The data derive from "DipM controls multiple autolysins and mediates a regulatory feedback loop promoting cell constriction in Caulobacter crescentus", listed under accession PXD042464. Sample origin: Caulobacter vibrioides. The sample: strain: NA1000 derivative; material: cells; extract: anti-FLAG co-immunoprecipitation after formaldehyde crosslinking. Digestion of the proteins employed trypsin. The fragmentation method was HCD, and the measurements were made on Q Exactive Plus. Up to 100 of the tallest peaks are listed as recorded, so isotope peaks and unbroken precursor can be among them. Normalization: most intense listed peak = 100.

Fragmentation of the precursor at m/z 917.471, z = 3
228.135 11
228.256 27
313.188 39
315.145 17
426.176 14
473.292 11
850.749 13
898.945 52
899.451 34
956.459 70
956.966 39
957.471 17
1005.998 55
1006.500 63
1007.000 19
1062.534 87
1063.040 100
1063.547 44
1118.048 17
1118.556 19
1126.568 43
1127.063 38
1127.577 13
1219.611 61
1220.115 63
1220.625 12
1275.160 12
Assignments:
mz,ion
473.292,y4
898.945,y16++
956.459,y17++ +D
1005.998,y18++ +V
1062.534,y19++ +L
1126.568,y20++ +Q
1219.611,y21++ +W
313.188,b3 +IAQ
1118.048,y20-NH3++
315.145,int. QW
899.451,y16++ iso1
956.966,y17++ iso1
957.471,y17++ iso2
1006.500,y18++ iso1
1007.000,y18++ iso2
1063.040,y19++ iso1
1063.547,y19++ iso2
1118.556,y20-NH3++ iso1
1127.063,y20++ iso1
1220.115,y21++ iso1
1220.625,y21++ iso2
Call: IAQWQLVDSNAEALSFFELDAARR
Estimated confidence: 0.90
Molecular formula: C123H188N34O38
Calculated mass: 2749.3824 Da
Explained intensity: 91%
Backbone bonds with an ion: 7 of 23
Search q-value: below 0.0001
Protein: Soluble lytic murein transglycosylase SdpA (sdpA, A0A0H3C7P1)
Protein's organism: Caulobacter vibrioides
Order not fixed by the main ion series: I1-Q3, S9-D20, A21-R24